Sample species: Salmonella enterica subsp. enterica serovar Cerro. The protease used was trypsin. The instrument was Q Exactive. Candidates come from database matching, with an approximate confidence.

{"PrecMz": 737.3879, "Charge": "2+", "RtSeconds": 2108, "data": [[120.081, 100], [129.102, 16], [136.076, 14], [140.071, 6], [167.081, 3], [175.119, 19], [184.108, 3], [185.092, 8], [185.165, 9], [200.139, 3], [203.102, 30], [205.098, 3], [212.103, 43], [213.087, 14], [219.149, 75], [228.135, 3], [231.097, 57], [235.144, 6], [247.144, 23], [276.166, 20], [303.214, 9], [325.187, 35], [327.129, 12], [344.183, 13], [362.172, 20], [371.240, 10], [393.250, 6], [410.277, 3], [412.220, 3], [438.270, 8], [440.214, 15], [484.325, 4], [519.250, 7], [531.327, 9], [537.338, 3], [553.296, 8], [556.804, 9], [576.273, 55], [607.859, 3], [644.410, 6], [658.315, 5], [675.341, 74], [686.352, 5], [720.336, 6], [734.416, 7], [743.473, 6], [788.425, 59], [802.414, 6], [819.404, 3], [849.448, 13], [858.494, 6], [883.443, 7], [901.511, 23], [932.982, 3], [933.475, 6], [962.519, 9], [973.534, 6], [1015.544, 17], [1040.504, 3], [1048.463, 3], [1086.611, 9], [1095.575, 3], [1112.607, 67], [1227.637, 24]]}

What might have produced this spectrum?
FVDPNLLVGNETR
Reliability: very high, 99%

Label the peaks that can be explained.
imm(F): 120.081
y1: 175.119
int(PN-CO): 184.108
int(DP-CO): 185.092
int(NL-CO): 200.139
int(PN): 212.103
int(DP): 213.087
a2: 219.149
int(NL): 228.135
b2: 247.144
y2: 276.166
int(PNL): 325.187
int(DPN): 327.129
b3: 362.172
int(PNLL): 438.270
int(DPNL): 440.214
y4: 519.250
int(PNLLV): 537.338
y10^2: 556.804
y5: 576.273
y6-NH3: 658.315
y6: 675.341
b6: 686.352
y7: 788.425
y8: 901.511
y9: 1015.544
y10-NH3: 1095.575
y10: 1112.607
y11: 1227.637
Likely also present: TEIVYSADDKLDDVILDRK/3 at m/z 736.72, with b2 231.097, y2 303.214, b3 344.183, y4 531.327, y5 644.410, y6 743.473, y8 973.534, y9 1086.611